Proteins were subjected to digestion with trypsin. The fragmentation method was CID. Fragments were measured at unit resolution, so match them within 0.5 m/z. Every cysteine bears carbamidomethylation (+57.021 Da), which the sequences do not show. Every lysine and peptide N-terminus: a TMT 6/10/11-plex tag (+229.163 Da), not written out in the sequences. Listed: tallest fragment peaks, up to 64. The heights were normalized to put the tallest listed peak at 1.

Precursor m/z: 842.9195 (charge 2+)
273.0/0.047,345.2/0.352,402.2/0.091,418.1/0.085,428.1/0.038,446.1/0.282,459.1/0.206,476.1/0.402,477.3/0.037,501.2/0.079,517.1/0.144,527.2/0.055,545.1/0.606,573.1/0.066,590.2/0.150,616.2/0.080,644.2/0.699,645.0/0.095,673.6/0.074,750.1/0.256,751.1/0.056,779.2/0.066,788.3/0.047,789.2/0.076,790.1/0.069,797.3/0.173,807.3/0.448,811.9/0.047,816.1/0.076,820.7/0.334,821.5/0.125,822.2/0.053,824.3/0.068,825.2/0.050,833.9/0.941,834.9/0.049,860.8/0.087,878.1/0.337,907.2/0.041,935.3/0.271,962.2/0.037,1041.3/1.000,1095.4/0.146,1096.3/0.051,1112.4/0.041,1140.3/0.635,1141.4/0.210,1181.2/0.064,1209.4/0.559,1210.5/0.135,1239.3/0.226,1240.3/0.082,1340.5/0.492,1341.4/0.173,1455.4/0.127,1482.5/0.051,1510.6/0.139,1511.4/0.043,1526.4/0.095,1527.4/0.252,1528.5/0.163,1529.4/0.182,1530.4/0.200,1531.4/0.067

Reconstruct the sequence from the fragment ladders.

The precursor at m/z 842.9195 with charge 2+ has a neutral mass of 1683.824 Da.

y series, reading in from the C-terminus, initial value water plus a proton (19.018):
y ion 476.1: +457.1 = a gap (residues unknown)
y ion 590.2: +114.1 = N
y ion 750.1: +159.9 = C(+57.02)
y ion 878.1: +128.0 = Q
y ion 1041.3: +163.2 = Y
y ion 1140.3: +99.0 = V
y ion 1239.3: +99.0 = V
y ion 1340.5: +101.2 = T
The whole peptide (MH+) lies 344.3 above the last y ion, matching D with the terminal +229.16

The b-ion series, read from the N-terminus, with a start of 1.007 (one proton):
b1 345.2: +344.2 = D with the terminal +229.16
b2 446.1: +100.9 = T
b3 545.1: +99.0 = V
b4 644.2: +99.1 = V
b5 807.3: +163.1 = Y
b6 935.3: +128.0 = Q
b7 1095.4: +160.1 = C(+57.02)
b8 1209.4: +114.0 = N
b ion 1510.6: +301.2 = a gap that fits D + W (order open)
Last b -> MH+ - H2O (whole peptide): 156.2 = R

These steps get as far as DTVVYQCN<gap 301.2>R, leaving the gaps open.

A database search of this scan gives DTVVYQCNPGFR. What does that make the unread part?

301.2 Da is PGF, whose residues add up to 301.143.
Peptide mass: 1683.824 Da (calculated).

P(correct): 99%
What each peak is:
1041.3 y_8
833.9 parent-H2O++
644.2 b_4
1140.3 y_9
545.1 b_3
1209.4 b_8
1340.5 y_11
807.3 b_5
476.1 y_4
345.2 b_1
878.1 y_7
446.1 b_2
935.3 b_6
750.1 y_6
1239.3 y_10
1141.4 y_9 isotope
459.1 y_4-NH3
1341.4 y_11 isotope
590.2 y_5
1095.4 b_7
517.1 a_3
1510.6 b_11
1210.5 b_8 isotope
645.0 b_4 isotope
418.1 a_2
1240.3 y_10 isotope
616.2 a_4
789.2 b_5-H2O
573.1 y_5-NH3
779.2 a_5
751.1 y_6 isotope
527.2 b_3-H2O
1482.5 a_11
1096.3 b_7 isotope
1511.4 b_11 isotope
428.1 b_2-H2O
477.3 y_4 isotope